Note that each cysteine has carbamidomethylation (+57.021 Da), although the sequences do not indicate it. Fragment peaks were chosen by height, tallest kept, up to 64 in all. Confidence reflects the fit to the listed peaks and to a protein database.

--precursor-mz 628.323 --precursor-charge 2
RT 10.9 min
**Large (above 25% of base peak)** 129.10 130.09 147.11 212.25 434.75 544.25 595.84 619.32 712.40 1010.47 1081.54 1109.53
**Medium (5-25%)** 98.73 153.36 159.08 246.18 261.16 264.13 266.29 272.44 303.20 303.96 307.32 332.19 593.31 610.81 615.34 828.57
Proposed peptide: ASNDRPPGTGGVK
Conf.: 0.99
PTMs: none
Elemental formula: C51H86N18O19
Theoretical neutral mass: 1254.6317 Da
Share of listed intensity explained: 72%
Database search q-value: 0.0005
Source protein: Adenylosuccinate synthetase isozyme 1 (Adss1, P28650)
Organism: Mus musculus
Neutral mass: 1254.631 Da
Explained peaks: 147.11 -> y1 | 129.10 -> y1-H2O | 1010.47 -> b11 | 434.75 -> y9²⁺ | 619.32 -> prec-H2O²⁺ | 712.40 -> y8 | 130.09 -> y1-NH3 | 1081.54 -> a12 | 544.25 -> b5 | 1109.53 -> b12 | 303.20 -> y3 | 246.18 -> y2 | 159.08 -> b2

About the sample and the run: The biological material was derived from Mus musculus. Protease: trypsin. The peptide ions were fragmented by HCD; the mass spectrometer was Q Exactive HF.